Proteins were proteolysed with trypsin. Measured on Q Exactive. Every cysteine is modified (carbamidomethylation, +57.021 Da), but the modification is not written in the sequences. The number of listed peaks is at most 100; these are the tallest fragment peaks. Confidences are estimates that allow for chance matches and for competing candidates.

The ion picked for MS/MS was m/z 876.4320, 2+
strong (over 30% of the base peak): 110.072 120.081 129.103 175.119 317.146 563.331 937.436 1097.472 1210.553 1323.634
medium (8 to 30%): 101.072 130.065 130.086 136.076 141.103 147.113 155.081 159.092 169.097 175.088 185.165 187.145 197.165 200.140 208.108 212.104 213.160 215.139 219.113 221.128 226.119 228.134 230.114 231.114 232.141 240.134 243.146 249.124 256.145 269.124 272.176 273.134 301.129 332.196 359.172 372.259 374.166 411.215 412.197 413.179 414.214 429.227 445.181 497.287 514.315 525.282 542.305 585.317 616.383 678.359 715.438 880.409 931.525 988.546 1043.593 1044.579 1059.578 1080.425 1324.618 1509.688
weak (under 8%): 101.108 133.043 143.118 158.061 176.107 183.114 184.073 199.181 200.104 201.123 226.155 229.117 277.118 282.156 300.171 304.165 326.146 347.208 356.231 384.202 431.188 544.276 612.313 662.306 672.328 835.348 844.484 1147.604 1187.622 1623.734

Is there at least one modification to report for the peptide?
None to report.

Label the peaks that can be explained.
101.072 is imm. Q, 101.108 is a1, 120.081 is imm. F, 133.043 is imm. C(cam), 159.092 is imm. W, 175.119 is y1, 226.119 is b2-NH3, 243.146 is b2, 411.215 is b3-H2O, 412.197 is b3-NH3, 414.214 is internal NWI, 429.227 is b3, 514.315 is a4, 525.282 is b4-NH3, 542.305 is b4, 563.331 is y4, 678.359 is y5, 880.409 is y7, 937.436 is y8, 1080.425 is y9-NH3, 1097.472 is y9, 1210.553 is y10, 1323.634 is y11, 1509.688 is y12, 1623.734 is y13

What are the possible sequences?
KNWIICGSDDFQIR (confidence 99%)

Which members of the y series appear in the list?
y1, y4, y5, y7, y8, y9, y10, y11, y12 and y13.